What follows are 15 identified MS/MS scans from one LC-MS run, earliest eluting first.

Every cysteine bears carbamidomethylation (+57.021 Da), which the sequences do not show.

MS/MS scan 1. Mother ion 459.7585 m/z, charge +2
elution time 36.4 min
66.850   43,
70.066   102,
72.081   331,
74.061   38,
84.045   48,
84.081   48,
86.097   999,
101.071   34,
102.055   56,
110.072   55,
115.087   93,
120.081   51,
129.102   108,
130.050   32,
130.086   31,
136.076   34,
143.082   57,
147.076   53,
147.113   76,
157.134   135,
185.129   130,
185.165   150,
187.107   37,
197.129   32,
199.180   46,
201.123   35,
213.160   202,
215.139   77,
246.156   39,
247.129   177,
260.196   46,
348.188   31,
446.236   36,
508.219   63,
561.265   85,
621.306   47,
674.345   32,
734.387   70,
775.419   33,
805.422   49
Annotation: {"K-17 immonium": 84.081, "L/I immonium": 86.097, "y1-18": 129.102, "y1-17": 130.086, "y1": 147.113, "a2": 157.134, "b2": 185.129, "y3": 348.188, "y4": 508.219, "y5": 621.306, "y6": 734.387, "y7": 805.422}
Proposed peptide: IALICSNK (99%)
Modifications: only the fixed ones; Cleavages seen: 6 of 7; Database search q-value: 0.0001

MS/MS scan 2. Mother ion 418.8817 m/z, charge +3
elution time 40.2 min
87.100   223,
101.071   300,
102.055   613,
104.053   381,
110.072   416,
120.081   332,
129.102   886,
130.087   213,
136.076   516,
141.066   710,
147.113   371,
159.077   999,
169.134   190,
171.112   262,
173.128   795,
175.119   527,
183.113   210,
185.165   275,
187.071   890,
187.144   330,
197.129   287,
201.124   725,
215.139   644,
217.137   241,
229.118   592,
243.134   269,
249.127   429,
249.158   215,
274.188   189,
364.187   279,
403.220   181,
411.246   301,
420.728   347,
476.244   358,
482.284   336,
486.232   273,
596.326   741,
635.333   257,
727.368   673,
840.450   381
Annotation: {"E immonium": 102.055, "M immonium": 104.053, "H immonium": 110.072, "a2": 159.077, "y1": 175.119, "b2": 187.071, "y2": 274.188, "y6^2": 364.187, "y3": 411.246, "y7^2": 420.728, "y8-18^2": 476.244, "y4": 482.284, "y5": 596.326, "y6": 727.368, "y7": 840.450}
Proposed peptide: GEVELMNAHVR (99%)
Modifications: none; Cleavages seen: 8 of 10; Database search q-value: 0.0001

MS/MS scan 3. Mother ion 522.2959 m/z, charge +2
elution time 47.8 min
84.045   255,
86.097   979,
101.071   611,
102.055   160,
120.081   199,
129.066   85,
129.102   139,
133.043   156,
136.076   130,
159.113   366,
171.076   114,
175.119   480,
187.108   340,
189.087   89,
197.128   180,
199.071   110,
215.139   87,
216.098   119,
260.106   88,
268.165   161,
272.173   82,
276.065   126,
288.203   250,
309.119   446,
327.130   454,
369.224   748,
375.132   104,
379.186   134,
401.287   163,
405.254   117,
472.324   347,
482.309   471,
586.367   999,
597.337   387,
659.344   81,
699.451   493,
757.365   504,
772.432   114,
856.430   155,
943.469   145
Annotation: {"E-18 immonium": 84.045, "L/I immonium": 86.097, "Q immonium": 101.071, "a1": 102.055, "y1": 175.119, "a2": 189.087, "b2-18": 199.071, "int(SQ)": 216.098, "y2": 288.203, "b3-18": 327.130, "y3": 401.287, "y4": 472.324, "y5": 586.367, "y6": 699.451}
Proposed peptide: ESQINAIIR (99%)
Modifications: none; Cleavages seen: 6 of 8; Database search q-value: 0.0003
Probable co-eluting peptide: VSVCDIPPR/2 at m/z 521.77, with b2 187.108, y2 272.173, y3 369.224, y4 482.309, y5 597.337, y6 757.365, y7 856.430, y8 943.469

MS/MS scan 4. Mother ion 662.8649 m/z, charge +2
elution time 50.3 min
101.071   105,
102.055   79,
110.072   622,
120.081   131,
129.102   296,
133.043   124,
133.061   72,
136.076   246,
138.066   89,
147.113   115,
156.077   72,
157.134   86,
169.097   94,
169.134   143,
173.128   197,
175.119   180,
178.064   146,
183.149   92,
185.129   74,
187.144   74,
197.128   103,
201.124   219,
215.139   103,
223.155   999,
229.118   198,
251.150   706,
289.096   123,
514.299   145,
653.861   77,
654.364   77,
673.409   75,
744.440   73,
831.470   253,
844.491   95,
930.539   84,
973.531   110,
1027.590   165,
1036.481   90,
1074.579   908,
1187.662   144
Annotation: {"E immonium": 102.055, "H immonium": 110.072, "int(VT-28)": 173.128, "y1": 175.119, "int(IT-28)": 187.144, "int(IT-18)": 197.128, "int(VT)": 201.124, "int(IT)": 215.139, "a2": 223.155, "b2": 251.150, "p-18^2": 653.861, "p-18^2 iso1": 654.364, "y7": 844.491, "y8": 973.531, "y9": 1074.579, "y10": 1187.662}
Proposed peptide: HITEEIVTNLR (99%)
Modifications: none; Cleavages seen: 5 of 10; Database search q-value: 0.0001

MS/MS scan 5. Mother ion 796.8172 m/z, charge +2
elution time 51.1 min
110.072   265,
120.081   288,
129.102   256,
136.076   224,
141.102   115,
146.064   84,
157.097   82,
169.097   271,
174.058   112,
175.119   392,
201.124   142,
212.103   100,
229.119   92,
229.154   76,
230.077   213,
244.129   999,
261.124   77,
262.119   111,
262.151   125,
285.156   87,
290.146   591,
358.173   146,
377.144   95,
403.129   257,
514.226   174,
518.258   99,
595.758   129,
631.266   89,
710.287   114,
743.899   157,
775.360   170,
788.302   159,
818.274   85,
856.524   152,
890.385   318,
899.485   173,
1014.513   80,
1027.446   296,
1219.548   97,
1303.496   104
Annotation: {"H immonium": 110.072, "Y immonium": 136.076, "a1": 146.064, "b1": 174.058, "y1": 175.119, "int(LD-28)": 201.124, "int(LD)": 229.119, "int(ND)": 230.077, "y2": 290.146, "b3": 403.129, "y8^2": 514.226, "y4": 518.258, "y9^2": 595.758, "y11^2": 710.287, "y6": 775.360, "p-17^2": 788.302, "b6": 818.274, "y7": 890.385, "y8": 1027.446, "b10": 1303.496}
Proposed peptide: [+42.0106]-MNDYHDQELDDR (99%)
Modifications: acetylation on the N-terminus; Cleavages seen: 8 of 11; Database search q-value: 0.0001

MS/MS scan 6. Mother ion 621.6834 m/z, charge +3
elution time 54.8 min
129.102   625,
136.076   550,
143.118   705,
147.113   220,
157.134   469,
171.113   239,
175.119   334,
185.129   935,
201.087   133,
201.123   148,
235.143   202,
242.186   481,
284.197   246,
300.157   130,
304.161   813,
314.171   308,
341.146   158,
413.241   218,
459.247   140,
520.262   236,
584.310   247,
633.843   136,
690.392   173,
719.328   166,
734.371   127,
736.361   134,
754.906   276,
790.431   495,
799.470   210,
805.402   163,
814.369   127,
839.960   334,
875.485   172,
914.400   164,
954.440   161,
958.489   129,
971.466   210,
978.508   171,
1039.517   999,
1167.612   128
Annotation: {"int(AV-28)": 143.118, "a2": 157.134, "int(AV)": 171.113, "y1": 175.119, "b2": 185.129, "int(AE)": 201.087, "b3": 284.197, "int(VAE)": 300.157, "y2": 304.161, "int(AEL)": 314.171, "int(VAEL)": 413.241, "y9^2": 520.262, "y10^2": 584.310, "y11^2": 633.843, "y12^2": 690.392, "y6": 734.371, "y13^2": 754.906, "y14^2": 790.431, "y7": 805.402, "y15^2": 839.960, "y16^2": 875.485, "y9": 1039.517, "y10": 1167.612}
Proposed peptide: IAVAELVKPHATTLDER (99%)
Modifications: none; Cleavages seen: 12 of 16; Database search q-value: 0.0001

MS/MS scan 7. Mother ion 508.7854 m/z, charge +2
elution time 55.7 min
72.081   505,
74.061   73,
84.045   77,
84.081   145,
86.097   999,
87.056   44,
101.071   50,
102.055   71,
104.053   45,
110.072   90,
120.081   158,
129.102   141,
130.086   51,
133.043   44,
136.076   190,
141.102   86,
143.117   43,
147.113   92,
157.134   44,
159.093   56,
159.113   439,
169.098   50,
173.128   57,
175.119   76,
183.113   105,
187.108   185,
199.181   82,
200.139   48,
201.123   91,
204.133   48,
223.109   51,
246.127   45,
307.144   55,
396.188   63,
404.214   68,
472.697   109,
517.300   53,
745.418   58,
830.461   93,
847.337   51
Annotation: {"V immonium": 72.081, "E-18 immonium": 84.045, "K-17 immonium": 84.081, "L/I immonium": 86.097, "E immonium": 102.055, "y1-18": 129.102, "y1-17": 130.086, "y1": 147.113, "a2": 159.113, "b2-18": 169.098, "b2": 187.108, "y2": 204.133, "y4": 404.214, "y5": 517.300, "y8": 830.461}
Proposed peptide: SVEALLAEGK (99%)
Modifications: none; Cleavages seen: 5 of 9; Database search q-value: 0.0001

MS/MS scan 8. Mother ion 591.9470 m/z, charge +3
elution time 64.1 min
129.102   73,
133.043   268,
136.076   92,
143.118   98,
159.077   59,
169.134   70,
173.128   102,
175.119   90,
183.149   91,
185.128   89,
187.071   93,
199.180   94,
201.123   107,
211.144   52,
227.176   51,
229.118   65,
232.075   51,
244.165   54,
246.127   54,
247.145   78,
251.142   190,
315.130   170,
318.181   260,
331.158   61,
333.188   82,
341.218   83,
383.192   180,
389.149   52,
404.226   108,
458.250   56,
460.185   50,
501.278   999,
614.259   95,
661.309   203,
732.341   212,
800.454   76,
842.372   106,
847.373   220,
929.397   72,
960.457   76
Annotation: {"C(cam) immonium": 133.043, "int(GT)": 159.077, "a2": 173.128, "y1": 175.119, "int(PL-28)": 183.149, "int(DA)": 187.071, "b2": 201.123, "int(PL)": 211.144, "int(LD)": 229.118, "int(AC)": 232.075, "y5^2": 251.142, "y6^2": 331.158, "y3": 333.188, "int(PLGD)": 383.192, "int(CLD)": 389.149, "y4": 404.226, "int(DACL)": 460.185, "y5": 501.278, "int(PLGDAC)": 614.259, "y6": 661.309, "y7": 732.341, "y8": 847.373, "y9": 960.457}
Proposed peptide: LSPLGDACLDACPAGTR (99%)
Modifications: only the fixed ones; Cleavages seen: 9 of 16; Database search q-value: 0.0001

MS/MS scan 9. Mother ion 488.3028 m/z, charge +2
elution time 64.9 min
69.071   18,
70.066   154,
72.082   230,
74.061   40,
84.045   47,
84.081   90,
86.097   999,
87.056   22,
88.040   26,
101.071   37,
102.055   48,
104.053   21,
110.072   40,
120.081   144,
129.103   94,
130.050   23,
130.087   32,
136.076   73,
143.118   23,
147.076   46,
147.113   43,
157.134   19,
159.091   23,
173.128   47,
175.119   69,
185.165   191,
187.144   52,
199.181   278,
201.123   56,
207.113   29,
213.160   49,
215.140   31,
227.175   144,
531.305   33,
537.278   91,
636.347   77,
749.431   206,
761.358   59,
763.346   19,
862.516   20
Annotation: {"V immonium": 72.082, "Q-17 immonium": 84.045, "L/I immonium": 86.097, "Q immonium": 101.071, "F immonium": 120.081, "y1": 175.119, "int(LV-28)": 185.165, "a2": 199.181, "int(LV)": 213.160, "b2": 227.175, "y4": 537.278, "y5": 636.347, "y6": 749.431, "y7": 862.516}
Proposed peptide: IILVSQFR (99%)
Modifications: none; Cleavages seen: 5 of 7; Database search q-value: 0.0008

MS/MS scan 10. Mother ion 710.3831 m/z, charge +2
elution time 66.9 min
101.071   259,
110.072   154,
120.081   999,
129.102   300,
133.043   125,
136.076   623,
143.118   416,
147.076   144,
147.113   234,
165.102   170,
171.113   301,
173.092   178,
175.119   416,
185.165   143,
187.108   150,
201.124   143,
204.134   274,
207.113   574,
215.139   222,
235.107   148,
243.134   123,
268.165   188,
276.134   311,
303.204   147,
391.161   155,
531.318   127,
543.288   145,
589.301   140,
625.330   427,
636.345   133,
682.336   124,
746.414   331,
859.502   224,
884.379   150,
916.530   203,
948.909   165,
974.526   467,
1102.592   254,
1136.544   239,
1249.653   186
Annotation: {"Q immonium": 101.071, "F immonium": 120.081, "a2": 143.118, "b2": 171.113, "y1": 175.119, "int(LT)": 215.139, "int(FQ)": 276.134, "int(FQD)": 391.161, "y9-17^2": 543.288, "y10^2": 625.330, "y6": 746.414, "y7": 859.502, "y8": 974.526, "y9": 1102.592, "y10": 1249.653}
Proposed peptide: AVFQDLTNDLKR (99%)
Modifications: none; Cleavages seen: 6 of 11; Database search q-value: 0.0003

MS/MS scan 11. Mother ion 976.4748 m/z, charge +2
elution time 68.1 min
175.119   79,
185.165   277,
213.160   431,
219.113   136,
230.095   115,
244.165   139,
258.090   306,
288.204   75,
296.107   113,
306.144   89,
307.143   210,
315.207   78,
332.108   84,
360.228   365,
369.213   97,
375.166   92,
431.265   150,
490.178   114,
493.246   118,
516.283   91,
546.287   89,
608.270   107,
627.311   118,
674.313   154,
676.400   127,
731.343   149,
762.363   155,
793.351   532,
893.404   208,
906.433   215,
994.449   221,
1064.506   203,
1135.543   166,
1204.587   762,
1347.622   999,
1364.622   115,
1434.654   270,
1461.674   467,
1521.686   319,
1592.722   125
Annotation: {"a2": 185.165, "b2": 213.160, "int(FA)": 219.113, "int(FAS)": 306.144, "y2": 307.143, "b3": 360.228, "b4": 431.265, "y4": 493.246, "y5": 608.270, "y13^2": 674.313, "y7": 793.351, "y8": 906.433, "y10": 1064.506, "y11": 1135.543, "y13": 1347.622, "y14": 1434.654, "y15": 1521.686, "y16": 1592.722}
Proposed peptide: LVFASSPDASAIGQDSVCK (99%)
Modifications: only the fixed ones; Cleavages seen: 12 of 18; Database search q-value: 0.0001

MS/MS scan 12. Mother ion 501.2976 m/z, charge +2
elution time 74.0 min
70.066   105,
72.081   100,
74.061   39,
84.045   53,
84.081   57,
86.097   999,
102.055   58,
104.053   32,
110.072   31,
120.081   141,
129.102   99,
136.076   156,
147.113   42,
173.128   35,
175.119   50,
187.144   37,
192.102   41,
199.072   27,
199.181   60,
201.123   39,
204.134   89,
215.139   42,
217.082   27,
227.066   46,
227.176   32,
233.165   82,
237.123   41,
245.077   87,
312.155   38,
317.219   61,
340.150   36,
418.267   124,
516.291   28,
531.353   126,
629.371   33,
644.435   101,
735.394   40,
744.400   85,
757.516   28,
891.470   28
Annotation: {"T immonium": 74.061, "E-18 immonium": 84.045, "K-17 immonium": 84.081, "L/I immonium": 86.097, "a1": 102.055, "y1-18": 129.102, "y1": 147.113, "int(LT-28)": 187.144, "int(IL-28)": 199.181, "y4-17^2": 201.123, "y2": 204.134, "int(LT)": 215.139, "a2": 217.082, "b2-18": 227.066, "int(IL)": 227.176, "b2": 245.077, "y3": 317.219, "b3-18": 340.150, "y4": 418.267, "y5": 531.353, "y6": 644.435, "y7": 757.516}
Proposed peptide: EDILLTLGK (99%)
Modifications: none; Cleavages seen: 7 of 8; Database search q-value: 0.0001

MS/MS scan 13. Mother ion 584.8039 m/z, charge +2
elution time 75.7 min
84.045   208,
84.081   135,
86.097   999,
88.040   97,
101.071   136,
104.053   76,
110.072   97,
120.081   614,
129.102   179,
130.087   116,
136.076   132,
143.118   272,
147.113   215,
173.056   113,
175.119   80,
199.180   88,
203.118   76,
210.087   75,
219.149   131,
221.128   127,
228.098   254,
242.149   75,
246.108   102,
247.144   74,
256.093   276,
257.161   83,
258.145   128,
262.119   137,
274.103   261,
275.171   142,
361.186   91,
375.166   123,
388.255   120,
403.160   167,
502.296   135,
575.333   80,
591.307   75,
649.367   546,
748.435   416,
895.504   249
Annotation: {"Q-17 immonium": 84.045, "K-17 immonium": 84.081, "L/I immonium": 86.097, "a1": 88.040, "Q immonium": 101.071, "F immonium": 120.081, "y1-18": 129.102, "y1-17": 130.087, "y1": 147.113, "b2": 173.056, "int(FV-28)": 219.149, "int(LQ)": 242.149, "a3": 246.108, "int(FV)": 247.144, "b3-18": 256.093, "y2-18": 257.161, "y2-17": 258.145, "int(FN)": 262.119, "b3": 274.103, "y2": 275.171, "int(VFN)": 361.186, "y3": 388.255, "b4-18": 403.160, "y4": 502.296, "y5": 649.367, "y6": 748.435, "y7": 895.504}
Proposed peptide: DGTFVFNLQK (99%)
Modifications: none; Cleavages seen: 8 of 9; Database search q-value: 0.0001

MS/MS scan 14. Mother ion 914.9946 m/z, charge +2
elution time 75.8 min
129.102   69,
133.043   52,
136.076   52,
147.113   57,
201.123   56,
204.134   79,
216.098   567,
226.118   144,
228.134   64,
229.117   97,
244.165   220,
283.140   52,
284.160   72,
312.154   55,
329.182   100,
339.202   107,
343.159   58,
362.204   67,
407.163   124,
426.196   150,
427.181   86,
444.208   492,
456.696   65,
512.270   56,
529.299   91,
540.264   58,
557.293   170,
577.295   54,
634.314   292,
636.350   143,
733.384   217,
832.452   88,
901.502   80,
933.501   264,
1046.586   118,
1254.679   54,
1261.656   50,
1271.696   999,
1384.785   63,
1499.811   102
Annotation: {"y1-18": 129.102, "y1": 147.113, "int(TV)": 201.123, "y2": 204.134, "b2": 216.098, "int(PQ)": 226.118, "int(NI)": 228.134, "int(ID)": 229.117, "b3-17": 312.154, "b3": 329.182, "int(LPQ)": 339.202, "int(NID)": 343.159, "y4": 362.204, "b4-18": 426.196, "b4-17": 427.181, "b4": 444.208, "a5": 529.299, "b5-17": 540.264, "b5": 557.293, "y6": 577.295, "y7": 634.314, "y13^2": 636.350, "y8": 733.384, "y9": 832.452, "y10": 933.501, "y11": 1046.586, "y13-17": 1254.679, "y13": 1271.696, "y14": 1384.785, "y15": 1499.811}
Proposed peptide: TNIDLPQITVVGSQSAGK isolated at M+1 (90%)
Modifications: none; Cleavages seen: 13 of 17

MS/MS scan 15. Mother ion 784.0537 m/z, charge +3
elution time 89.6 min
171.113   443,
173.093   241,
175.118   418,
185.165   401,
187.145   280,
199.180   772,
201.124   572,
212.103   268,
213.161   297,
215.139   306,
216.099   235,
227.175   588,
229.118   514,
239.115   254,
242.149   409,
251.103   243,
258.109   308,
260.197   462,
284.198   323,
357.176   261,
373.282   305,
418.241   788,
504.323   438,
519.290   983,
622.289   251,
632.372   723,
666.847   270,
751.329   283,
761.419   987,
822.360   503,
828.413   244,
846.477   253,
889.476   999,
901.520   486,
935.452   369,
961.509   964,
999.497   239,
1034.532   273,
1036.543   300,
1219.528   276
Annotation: {"b2": 171.113, "y1": 175.118, "b3": 284.198, "int(QLD)": 357.176, "y4": 418.241, "y5": 519.290, "y6": 632.372, "y7": 761.419, "y8": 889.476, "y9": 1036.543}
Proposed peptide: AVLQGEQLDGSDTFQELTGSVR (90%)
Modifications: none; Cleavages seen: 9 of 21; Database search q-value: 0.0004

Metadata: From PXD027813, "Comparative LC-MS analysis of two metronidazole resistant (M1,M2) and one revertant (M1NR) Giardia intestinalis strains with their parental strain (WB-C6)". Organism(s): Giardia lamblia ATCC 50803. Recorded for this sample: material: trophozoite cells; medium: TYI-S-33; strain: WB-C6; genotype: parental, metronidazole sensitive. The digest was prepared with trypsin. Peptides were fragmented with HCD and the spectra were recorded on Q Exactive Plus.